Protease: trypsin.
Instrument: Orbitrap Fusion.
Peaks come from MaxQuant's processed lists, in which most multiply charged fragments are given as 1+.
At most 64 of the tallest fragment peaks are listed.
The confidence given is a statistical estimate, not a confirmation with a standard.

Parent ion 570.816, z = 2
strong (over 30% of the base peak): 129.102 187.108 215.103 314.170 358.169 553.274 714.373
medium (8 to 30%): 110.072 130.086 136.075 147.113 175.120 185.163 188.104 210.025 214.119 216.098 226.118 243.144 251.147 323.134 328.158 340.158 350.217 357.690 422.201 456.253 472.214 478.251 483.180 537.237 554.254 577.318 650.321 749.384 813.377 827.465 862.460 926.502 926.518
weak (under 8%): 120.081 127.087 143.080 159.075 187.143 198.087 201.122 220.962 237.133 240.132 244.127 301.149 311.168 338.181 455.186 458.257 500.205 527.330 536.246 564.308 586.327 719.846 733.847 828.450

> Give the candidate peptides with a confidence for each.
DVVIHVTTEK (99%)

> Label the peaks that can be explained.
- a2, 187.108
- b2, 215.103
- y6, 714.373
- y1-H2O, 129.102
- b3, 314.170
- imm. H, 110.072
- y5, 577.318
- y1, 147.113
- y4, 478.251
- y1-NH3, 130.086
- y7, 827.465
- y6++, 357.690
- internal VIH, 350.217
- y8, 926.518
- b5, 564.308
- internal HV, 237.133
- internal VT, 201.122
- internal HVT, 338.181

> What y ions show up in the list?
y1, y4, y5, y6, y7 and y8.